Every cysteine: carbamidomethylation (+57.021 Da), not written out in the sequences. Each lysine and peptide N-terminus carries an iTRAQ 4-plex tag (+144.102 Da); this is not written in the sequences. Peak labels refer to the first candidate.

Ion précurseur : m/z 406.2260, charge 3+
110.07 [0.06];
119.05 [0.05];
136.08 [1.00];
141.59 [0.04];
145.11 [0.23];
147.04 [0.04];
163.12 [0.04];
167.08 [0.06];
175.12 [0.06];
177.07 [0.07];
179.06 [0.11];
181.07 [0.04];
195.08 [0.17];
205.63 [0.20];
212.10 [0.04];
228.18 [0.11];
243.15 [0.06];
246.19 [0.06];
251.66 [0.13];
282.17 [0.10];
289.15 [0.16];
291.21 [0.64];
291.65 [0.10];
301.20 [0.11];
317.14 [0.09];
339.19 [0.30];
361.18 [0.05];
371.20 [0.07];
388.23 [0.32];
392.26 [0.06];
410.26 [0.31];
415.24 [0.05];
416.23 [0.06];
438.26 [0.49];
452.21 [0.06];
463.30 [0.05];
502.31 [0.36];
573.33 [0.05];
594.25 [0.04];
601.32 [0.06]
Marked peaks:
  291.21 y1
  502.31 y3
  251.66 y3^2
  282.17 b1
  141.59 b1^2
  339.19 b2
  438.26 b3
  601.32 b4
  388.23 y2-NH3
  243.15 y3-NH3^2
  410.26 a3
  573.33 a4
  212.10 int(NP)
  110.07 immonium H
  136.08 immonium Y
  145.11 tag ion
Top hit: HGVYNPNK [confident]
PTMs: only the fixed ones
Molecular formula: C49[13C]6H85N15[15N]2O14
Theoretical neutral mass: 1215.6604 Da
Intensity explained: 69%
Bond coverage: 6 of 7
Organism: Mus musculus
Precursor neutral mass: 1215.656 Da

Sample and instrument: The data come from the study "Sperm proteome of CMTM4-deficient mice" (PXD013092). Biological source: Mus musculus. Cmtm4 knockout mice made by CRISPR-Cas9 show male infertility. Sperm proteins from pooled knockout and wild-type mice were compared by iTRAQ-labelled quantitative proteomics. Conditions of this sample: material: sperm; itraq mix: Cmtm4 knockout and wild type. Protein digestion was performed with trypsin. Data acquired on Q Exactive.